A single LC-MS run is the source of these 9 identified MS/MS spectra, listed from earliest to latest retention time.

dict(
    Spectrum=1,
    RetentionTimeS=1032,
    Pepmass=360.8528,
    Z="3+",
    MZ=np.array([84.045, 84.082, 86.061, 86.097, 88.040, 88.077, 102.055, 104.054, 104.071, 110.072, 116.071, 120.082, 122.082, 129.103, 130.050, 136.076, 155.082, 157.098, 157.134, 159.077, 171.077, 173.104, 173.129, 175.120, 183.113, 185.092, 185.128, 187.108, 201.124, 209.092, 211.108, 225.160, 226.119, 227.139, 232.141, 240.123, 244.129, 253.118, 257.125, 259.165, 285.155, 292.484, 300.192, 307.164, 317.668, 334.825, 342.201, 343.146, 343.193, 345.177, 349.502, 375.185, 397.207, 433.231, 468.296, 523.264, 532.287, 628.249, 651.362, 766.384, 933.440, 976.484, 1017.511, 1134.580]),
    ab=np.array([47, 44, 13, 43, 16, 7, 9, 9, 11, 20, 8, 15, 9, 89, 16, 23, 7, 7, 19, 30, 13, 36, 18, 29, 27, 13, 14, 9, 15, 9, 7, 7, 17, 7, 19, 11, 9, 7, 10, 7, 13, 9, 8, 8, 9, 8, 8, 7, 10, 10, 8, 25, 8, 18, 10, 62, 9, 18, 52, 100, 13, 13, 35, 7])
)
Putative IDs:
1. NTVDKYQGR (prob. 0.99)
Formula: C45H73N15O16
Theoretical neutral mass: 1079.5360 Da
Order not fixed by the main ion series: N1-T2, Y6-Q7
Explained peaks: 175.120 [y1], 232.141 [y2], 523.264 [y4], 651.362 [y5], 766.384 [y6], 433.231 [y7^2], 317.668 [y5-NH3^2], 375.185 [y6-NH3^2], 84.045 [immonium Q-NH3], 84.082 [immonium K-NH3], 88.040 [immonium D], 136.076 [immonium Y]

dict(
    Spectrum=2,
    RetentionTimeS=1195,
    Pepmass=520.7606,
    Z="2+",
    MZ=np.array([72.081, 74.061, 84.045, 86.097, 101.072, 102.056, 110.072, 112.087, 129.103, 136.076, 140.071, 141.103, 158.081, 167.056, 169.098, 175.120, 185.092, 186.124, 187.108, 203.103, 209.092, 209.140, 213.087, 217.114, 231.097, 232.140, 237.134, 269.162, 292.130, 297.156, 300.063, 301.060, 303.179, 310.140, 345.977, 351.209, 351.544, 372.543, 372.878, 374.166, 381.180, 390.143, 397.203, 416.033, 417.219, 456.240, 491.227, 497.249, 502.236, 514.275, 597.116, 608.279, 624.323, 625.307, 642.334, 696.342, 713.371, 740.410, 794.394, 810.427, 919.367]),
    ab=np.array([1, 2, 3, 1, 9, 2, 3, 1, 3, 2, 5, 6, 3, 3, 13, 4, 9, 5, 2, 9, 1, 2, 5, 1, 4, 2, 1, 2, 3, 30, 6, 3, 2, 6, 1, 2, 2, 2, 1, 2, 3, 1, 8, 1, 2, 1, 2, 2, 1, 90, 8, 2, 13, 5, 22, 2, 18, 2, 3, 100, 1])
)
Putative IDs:
1. ETPAQPNAGR (prob. 0.99)
Formula: C42H69N15O16
Theoretical neutral mass: 1039.5047 Da
Order not fixed by the main ion series: none
Explained peaks: 175.120 [y1], 232.140 [y2], 303.179 [y3], 417.219 [y4], 514.275 [y5], 642.334 [y6], 713.371 [y7], 810.427 [y8], 456.240 [y9^2], 231.097 [b2], 497.249 [y5-NH3], 625.307 [y6-NH3], 696.342 [y7-NH3], 397.203 [y8-NH3^2], 213.087 [b2-H2O], 310.140 [b3-H2O], 381.180 [b4-H2O], 102.056 [a1], 203.103 [a2], 141.103 [internal PA-CO], 169.098 [internal PA], 297.156 [internal PAQ], 74.061 [immonium T], 84.045 [immonium E-H2O], 101.072 [immonium Q], 112.087 [immonium R-NH3]

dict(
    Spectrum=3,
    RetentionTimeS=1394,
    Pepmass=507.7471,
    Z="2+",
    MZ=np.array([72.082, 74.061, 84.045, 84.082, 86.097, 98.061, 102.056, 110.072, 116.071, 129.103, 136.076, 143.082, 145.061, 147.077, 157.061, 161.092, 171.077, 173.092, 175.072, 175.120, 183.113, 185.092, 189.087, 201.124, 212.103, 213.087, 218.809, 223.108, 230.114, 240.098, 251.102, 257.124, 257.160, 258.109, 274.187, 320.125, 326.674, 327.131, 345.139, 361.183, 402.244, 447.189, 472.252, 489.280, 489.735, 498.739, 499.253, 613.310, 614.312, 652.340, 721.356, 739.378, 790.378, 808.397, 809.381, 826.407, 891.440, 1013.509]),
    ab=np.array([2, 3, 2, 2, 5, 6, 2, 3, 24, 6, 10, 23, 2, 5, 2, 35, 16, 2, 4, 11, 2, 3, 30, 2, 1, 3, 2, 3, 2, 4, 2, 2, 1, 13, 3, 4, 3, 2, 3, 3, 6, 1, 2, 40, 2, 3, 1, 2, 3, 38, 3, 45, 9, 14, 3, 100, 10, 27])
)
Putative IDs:
1. STSSYSQVR (prob. 0.99)
Formula: C41H67N13O17
Theoretical neutral mass: 1013.4778 Da
Order not fixed by the main ion series: S1-T2
Explained peaks: 175.120 [y1], 274.187 [y2], 402.244 [y3], 489.280 [y4], 652.340 [y5], 326.674 [y5^2], 739.378 [y6], 826.407 [y7], 189.087 [b2], 257.160 [y2-NH3], 472.252 [y4-NH3], 721.356 [y6-H2O], 361.183 [y6-H2O^2], 808.397 [y7-H2O], 809.381 [y7-NH3], 171.077 [b2-H2O], 258.109 [b3-H2O], 345.139 [b4-H2O], 161.092 [a2], 498.739 [parent-H2O^2], 147.077 [internal SS-CO], 157.061 [internal SS-H2O], 175.072 [internal SS], 223.108 [internal SY-CO], 251.102 [internal SY], 72.082 [immonium V], 74.061 [immonium T], 84.045 [immonium Q-NH3], 136.076 [immonium Y]

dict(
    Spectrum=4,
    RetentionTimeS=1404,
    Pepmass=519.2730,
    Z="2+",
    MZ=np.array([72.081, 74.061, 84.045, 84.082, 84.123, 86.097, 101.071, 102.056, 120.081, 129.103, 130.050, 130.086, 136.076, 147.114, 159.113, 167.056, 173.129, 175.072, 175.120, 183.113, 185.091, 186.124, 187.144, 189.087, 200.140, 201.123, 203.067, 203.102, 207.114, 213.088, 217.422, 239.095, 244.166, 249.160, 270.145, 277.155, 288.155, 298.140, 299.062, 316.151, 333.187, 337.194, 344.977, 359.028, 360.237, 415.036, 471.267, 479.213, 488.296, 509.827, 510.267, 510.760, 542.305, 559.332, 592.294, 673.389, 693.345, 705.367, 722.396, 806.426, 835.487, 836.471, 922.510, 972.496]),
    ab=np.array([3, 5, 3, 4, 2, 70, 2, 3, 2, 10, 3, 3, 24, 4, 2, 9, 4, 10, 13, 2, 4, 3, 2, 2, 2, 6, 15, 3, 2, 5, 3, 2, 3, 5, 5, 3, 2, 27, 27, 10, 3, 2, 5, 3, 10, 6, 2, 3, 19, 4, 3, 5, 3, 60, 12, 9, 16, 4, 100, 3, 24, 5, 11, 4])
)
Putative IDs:
1. DSLYAQGKR (prob. 0.99)
Formula: C44H72N14O15
Theoretical neutral mass: 1036.5302 Da
Order not fixed by the main ion series: G7-K8
Explained peaks: 175.120 [y1], 360.237 [y3], 488.296 [y4], 559.332 [y5], 722.396 [y6], 835.487 [y7], 922.510 [y8], 203.067 [b2], 316.151 [b3], 479.213 [b4], 471.267 [y4-NH3], 542.305 [y5-NH3], 705.367 [y6-NH3], 298.140 [b3-H2O], 175.072 [a2], 288.155 [a3], 510.267 [parent-H2O^2], 510.760 [parent-NH3^2], 173.129 [internal SL-CO], 183.113 [internal SL-H2O], 186.124 [internal GK], 201.123 [internal SL], 249.160 [internal LY-CO], 277.155 [internal LY], 84.045 [immonium Q-NH3], 84.082 [immonium K-NH3], 86.097 [immonium L/I], 101.071 [immonium Q], 136.076 [immonium Y]

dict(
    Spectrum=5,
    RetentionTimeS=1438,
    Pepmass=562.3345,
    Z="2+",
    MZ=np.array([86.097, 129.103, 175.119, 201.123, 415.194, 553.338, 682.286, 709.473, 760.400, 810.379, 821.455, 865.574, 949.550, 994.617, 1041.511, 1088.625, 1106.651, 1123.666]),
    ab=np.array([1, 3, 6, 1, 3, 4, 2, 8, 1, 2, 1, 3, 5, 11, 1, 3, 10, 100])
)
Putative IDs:
1. EERPPIVKR (prob. 0.99)
Formula: C49H86N16O14
Theoretical neutral mass: 1122.6509 Da
Order not fixed by the main ion series: P4-V7
Explained peaks: 175.119 [y1], 709.473 [y6], 865.574 [y7], 994.617 [y8], 415.194 [b3], 821.455 [b7], 949.550 [b8], 1123.666 [parent], 86.097 [immonium L/I]

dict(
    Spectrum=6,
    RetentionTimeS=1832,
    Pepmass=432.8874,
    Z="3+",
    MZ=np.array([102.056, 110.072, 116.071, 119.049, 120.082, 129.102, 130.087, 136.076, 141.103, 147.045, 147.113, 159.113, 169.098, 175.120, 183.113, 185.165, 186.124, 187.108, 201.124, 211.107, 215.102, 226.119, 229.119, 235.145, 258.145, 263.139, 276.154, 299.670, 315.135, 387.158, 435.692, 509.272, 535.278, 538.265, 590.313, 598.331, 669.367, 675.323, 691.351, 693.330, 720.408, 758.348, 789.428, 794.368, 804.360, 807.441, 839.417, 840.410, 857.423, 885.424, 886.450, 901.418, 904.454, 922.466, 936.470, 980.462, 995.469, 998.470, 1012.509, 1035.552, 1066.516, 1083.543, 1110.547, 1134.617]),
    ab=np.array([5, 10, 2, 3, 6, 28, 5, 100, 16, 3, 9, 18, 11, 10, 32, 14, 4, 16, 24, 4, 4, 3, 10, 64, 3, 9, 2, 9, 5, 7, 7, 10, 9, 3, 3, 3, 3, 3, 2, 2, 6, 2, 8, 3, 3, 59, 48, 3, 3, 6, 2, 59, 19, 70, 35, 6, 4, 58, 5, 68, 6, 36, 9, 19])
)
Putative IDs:
1. SVPQGHTWTQR (prob. 0.90)
Formula: C56H85N19O17
Theoretical neutral mass: 1295.6371 Da
Order not fixed by the main ion series: S1-V2, P3-Q4, G5-H6, W8-Q10
Explained peaks: 175.120 [y1], 590.313 [y4], 691.351 [y5], 885.424 [y7], 1110.547 [y9], 187.108 [b2], 995.469 [y8-H2O], 169.098 [b2-H2O], 159.113 [a2], 110.072 [immonium H]

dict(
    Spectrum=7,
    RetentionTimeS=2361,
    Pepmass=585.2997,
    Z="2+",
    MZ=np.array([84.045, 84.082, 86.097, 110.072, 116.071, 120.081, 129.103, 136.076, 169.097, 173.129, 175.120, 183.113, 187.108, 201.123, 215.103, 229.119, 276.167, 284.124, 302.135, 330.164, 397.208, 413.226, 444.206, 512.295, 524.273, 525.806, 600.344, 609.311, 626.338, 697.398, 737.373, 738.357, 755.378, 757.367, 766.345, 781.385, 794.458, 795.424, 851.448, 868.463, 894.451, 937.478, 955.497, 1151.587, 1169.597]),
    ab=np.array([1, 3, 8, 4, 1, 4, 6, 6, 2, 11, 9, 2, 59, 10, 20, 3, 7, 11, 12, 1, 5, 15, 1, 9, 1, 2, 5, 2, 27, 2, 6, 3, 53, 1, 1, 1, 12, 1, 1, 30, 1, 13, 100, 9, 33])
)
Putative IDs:
1. DVSLENVHTR (prob. 0.99)
Formula: C48H80N16O18
Theoretical neutral mass: 1168.5836 Da
Order not fixed by the main ion series: D1-V2
Explained peaks: 175.120 [y1], 276.167 [y2], 413.226 [y3], 512.295 [y4], 626.338 [y5], 755.378 [y6], 868.463 [y7], 955.497 [y8], 215.103 [b2], 302.135 [b3], 757.367 [b7], 609.311 [y5-NH3], 737.373 [y6-H2O], 738.357 [y6-NH3], 937.478 [y8-H2O], 284.124 [b3-H2O], 397.208 [b4-H2O], 187.108 [a2], 1169.597 [parent], 173.129 [internal SL-CO], 183.113 [internal SL-H2O], 201.123 [internal SL], 330.164 [internal SLE], 444.206 [internal SLEN], 84.045 [immonium E-H2O], 86.097 [immonium L/I], 110.072 [immonium H]

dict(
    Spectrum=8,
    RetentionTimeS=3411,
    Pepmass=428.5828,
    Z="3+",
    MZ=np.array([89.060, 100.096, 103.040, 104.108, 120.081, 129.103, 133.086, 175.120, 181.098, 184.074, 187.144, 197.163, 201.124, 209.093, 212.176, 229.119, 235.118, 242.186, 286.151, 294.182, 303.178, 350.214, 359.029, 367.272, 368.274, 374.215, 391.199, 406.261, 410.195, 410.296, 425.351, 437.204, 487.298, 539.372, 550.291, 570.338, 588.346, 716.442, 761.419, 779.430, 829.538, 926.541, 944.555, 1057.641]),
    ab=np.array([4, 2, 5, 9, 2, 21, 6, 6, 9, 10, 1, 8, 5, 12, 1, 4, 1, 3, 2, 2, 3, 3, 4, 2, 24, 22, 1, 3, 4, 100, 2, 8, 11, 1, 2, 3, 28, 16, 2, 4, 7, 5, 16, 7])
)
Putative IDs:
1. EPIDLKTIAQR (prob. 0.99)
Formula: C56H98N16O18
Theoretical neutral mass: 1282.7245 Da
Order not fixed by the main ion series: E1-P2, D4-L5
Explained peaks: 175.120 [y1], 303.178 [y2], 374.215 [y3], 487.298 [y4], 588.346 [y5], 716.442 [y6], 944.555 [y8], 1057.641 [y9], 286.151 [y2-NH3], 570.338 [y5-H2O], 350.214 [y6-NH3^2], 406.261 [y7-H2O^2], 926.541 [y8-H2O], 209.093 [b2-H2O], 437.204 [b4-H2O], 550.291 [b5-H2O], 779.430 [b7-H2O], 201.124 [internal ID-CO], 229.119 [internal ID], 242.186 [internal LK]

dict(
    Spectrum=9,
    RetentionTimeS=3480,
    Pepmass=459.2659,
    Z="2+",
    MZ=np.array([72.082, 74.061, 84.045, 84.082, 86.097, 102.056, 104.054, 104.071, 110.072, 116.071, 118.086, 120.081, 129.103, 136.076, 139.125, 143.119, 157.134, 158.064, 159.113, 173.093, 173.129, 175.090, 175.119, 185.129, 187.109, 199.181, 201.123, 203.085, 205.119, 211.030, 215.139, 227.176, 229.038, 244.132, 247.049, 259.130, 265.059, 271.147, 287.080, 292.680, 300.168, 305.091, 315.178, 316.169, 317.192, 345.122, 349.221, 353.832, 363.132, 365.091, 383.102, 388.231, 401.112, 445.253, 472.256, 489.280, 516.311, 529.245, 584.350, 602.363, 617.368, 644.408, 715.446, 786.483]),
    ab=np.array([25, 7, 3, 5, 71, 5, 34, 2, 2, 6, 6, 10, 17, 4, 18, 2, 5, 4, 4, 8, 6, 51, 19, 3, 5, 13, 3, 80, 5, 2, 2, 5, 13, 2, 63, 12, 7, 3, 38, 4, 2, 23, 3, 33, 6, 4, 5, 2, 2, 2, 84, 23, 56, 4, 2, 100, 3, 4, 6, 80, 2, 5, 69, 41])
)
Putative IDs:
1. MALLTAAAR (prob. 0.99)
Formula: C39H72N12O11S
Theoretical neutral mass: 916.5164 Da
Order not fixed by the main ion series: none
Explained peaks: 175.119 [y1], 317.192 [y3], 388.231 [y4], 489.280 [y5], 602.363 [y6], 715.446 [y7], 786.483 [y8], 203.085 [b2], 316.169 [b3], 300.168 [y3-NH3], 472.256 [y5-NH3], 584.350 [y6-H2O], 292.680 [y6-H2O^2], 349.221 [y7-H2O^2], 175.090 [a2], 157.134 [internal AL-CO], 173.093 [internal TA], 185.129 [internal AL], 199.181 [internal LL-CO], 215.139 [internal LT], 227.176 [internal LL], 244.132 [internal TAA], 74.061 [immonium T], 86.097 [immonium L/I], 104.054 [immonium M]

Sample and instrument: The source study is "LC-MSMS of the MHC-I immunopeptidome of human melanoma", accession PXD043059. The sample was prepared from Homo sapiens. No digest: the peptides were measured without adding a protease. Spectra from orbitrap.